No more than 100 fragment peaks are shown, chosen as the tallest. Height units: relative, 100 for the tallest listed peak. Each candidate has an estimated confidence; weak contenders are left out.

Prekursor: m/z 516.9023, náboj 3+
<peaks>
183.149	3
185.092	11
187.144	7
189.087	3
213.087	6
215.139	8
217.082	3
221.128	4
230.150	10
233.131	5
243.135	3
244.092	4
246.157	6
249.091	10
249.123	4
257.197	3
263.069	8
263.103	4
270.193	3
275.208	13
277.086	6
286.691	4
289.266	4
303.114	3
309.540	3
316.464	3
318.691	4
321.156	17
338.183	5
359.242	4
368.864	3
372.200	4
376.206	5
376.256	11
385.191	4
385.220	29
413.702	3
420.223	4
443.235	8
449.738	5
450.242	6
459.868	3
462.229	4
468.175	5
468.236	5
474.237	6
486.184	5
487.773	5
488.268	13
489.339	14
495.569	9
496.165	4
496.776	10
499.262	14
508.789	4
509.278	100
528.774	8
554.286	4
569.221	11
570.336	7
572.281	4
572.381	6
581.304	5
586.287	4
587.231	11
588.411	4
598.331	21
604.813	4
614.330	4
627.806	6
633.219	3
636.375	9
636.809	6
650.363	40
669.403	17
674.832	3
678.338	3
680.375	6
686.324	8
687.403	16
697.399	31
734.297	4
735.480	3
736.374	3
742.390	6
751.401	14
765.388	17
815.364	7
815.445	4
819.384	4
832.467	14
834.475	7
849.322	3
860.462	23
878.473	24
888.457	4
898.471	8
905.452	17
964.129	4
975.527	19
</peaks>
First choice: M(ox)ETDGTFDM(ox)ITKK (high, 90%)
Chemical formula: C64H105N15O25S2; Theoretical neutral mass: 1547.6847 Da; Error: +0.2 ppm; Matched intensity: 25%; Cleavages seen: 9 of 12; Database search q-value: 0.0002; Species: Chlorobaculum tepidum; Neutral mass: 1547.685 Da
Peak labels:
- b2-CH4SO, 213.087
- a2, 249.091
- y2-H2O, 257.197
- y2, 275.208
- b2, 277.086
- y5-CH4SO²⁺, 286.691
- y5²⁺, 318.691
- y6²⁺, 376.206
- y3, 376.256
- y7²⁺, 449.738
- b5-CH4SO, 486.184
- y4, 489.339
- parent-CH4SO³⁺, 495.569
- y9-CH4SO²⁺, 496.776
- y9²⁺, 528.774
- y10-CH4SO²⁺, 554.286
- y5-CH4SO, 572.381
- y10²⁺, 586.287
- b6-CH4SO, 587.231
- y11-CH4SO²⁺, 604.813
- y11-H2O²⁺, 627.806
- b6-H2O, 633.219
- y5, 636.375
- y11²⁺, 636.809
- y6-CH4SO, 687.403
- b7-CH4SO, 734.297
- y6, 751.401
- y7-CH4SO, 834.475
- b8-CH4SO, 849.322
- y7, 898.471
Likely interfering peptide: RLDNVVYR/2 at m/z 517.79, with b2 270.193, y2 338.183, b3 385.220, b4 499.262, b5 598.331, y5 650.363, b6 697.399, y6 765.388, b7 860.462, y7 878.473

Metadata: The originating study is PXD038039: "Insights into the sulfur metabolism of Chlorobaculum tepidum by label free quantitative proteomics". Origin (species): Chlorobaculum tepidum TLS. The sample: material: extracellular sulfur globules; time: 40 hours post incubation. Enzyme used for proteolysis: trypsin. Fragmentation = HCD.